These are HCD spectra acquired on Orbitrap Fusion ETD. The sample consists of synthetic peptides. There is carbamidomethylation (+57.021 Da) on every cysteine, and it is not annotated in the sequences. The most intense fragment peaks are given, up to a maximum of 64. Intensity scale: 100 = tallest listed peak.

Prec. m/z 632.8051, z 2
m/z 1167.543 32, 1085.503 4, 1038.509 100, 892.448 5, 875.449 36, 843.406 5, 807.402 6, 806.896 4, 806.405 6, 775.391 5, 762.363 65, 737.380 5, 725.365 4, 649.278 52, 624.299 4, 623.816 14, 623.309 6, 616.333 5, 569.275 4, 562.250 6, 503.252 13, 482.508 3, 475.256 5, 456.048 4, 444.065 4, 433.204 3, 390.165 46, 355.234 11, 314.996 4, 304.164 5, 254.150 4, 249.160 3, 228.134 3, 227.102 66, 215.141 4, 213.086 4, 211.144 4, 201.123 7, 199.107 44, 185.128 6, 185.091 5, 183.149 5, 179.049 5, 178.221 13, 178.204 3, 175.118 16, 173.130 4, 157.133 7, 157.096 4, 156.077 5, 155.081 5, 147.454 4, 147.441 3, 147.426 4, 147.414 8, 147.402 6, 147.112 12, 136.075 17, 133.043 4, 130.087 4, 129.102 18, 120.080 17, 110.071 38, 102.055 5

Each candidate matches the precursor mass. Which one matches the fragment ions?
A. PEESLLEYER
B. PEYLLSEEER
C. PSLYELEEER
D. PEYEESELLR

B (PEYLLSEEER).

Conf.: 99%
Peak labels: 102.055 immonium E, 136.075 immonium Y, 173.130 int LS-CO, 175.118 y_1, 199.107 a_2, 201.123 int LS, 227.102 b_2, 304.164 y_2, 390.165 b_3, 433.204 y_3, 475.256 a_4, 503.252 b_4, 562.250 y_4, 616.333 b_5, 624.299 p-NH3(2+), 649.278 y_5, 762.363 y_6, 875.449 y_7, 1038.509 y_8, 1167.543 y_9